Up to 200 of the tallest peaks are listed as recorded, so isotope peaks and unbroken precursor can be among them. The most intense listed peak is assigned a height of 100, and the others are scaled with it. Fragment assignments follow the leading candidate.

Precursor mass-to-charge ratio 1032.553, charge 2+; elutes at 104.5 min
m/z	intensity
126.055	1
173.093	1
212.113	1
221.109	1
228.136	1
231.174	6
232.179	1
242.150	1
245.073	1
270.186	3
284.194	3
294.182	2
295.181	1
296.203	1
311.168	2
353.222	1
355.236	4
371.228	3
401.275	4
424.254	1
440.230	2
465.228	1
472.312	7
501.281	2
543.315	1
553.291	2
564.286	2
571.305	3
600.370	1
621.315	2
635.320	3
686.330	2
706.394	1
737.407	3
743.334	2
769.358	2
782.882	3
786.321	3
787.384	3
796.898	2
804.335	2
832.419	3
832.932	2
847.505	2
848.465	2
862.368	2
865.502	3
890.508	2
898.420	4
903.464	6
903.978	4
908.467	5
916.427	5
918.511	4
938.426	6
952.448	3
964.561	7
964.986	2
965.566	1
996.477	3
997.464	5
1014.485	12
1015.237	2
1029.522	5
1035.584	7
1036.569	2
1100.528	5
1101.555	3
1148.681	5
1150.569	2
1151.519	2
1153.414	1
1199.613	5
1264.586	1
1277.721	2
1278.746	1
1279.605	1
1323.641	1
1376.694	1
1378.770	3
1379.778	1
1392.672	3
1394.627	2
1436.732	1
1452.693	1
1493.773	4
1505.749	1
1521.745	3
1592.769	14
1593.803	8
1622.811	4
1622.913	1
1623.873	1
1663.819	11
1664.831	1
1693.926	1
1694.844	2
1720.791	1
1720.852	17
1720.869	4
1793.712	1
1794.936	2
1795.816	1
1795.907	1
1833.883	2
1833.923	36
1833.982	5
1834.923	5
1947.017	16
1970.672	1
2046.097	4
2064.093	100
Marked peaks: 231.174 y(2) +IV, 401.275 y(4) +GI, 472.312 y(5) +A, 600.370 y(7) +GA, 865.502 y(9) +QH, 964.561 y(10) +V, 1035.584 y(11) +A, 1148.681 y(12) +L, 1277.721 y(13) +E, 1378.770 y(14) +T, 1493.773 y(15) +D, 1622.811 y(16) +E, 1794.936 y(18) +TA, 270.186 b(3) +GVI, 371.228 b(4) +T, 571.305 b(6) +AE, 686.330 b(7) +D, 787.384 b(8) +T, 916.427 b(9) +E, 1029.522 b(10) +L, 1100.528 b(11) +A, 1199.613 b(12) +V, 1521.745 b(15) +QHG, 1592.769 b(16) +A, 796.898 b(16)++, 1663.819 b(17) +A, 832.419 b(17)++, 1720.852 b(18) +G, 1833.923 b(19) +I, 1947.017 b(20) +I, 848.465 y(9)-NH3, 353.222 b(4)-H2O, 424.254 b(5)-H2O, 553.291 b(6)-H2O, 769.358 b(8)-H2O, 898.420 b(9)-H2O, 908.467 b(19)-H2O++, 543.315 a(6), 2064.093 prec, 173.093 TA internal, 228.136 VQ internal, 242.150 AGI internal, 284.194 LAV internal, 355.236 AGII internal, 232.179 y(2) isotope, 965.566 y(10) isotope, 1379.778 y(14) isotope, 1664.831 b(17) isotope, 1834.923 b(19) isotope
Candidate peptides:
1. GVITAEDTELAVQHGAAGIIV (0.99)
Molecular formula: C90H150N24O31 | Cleavages seen: 17 of 20 | Neutral mass: 2063.091 Da | Cleavage: one end was not made by the enzyme | Stretches of unproven order: G1-I3, Q13-H14

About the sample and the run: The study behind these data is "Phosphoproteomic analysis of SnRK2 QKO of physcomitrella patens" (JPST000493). The protease used was trypsin. The instrument used was TripleTOF 5600.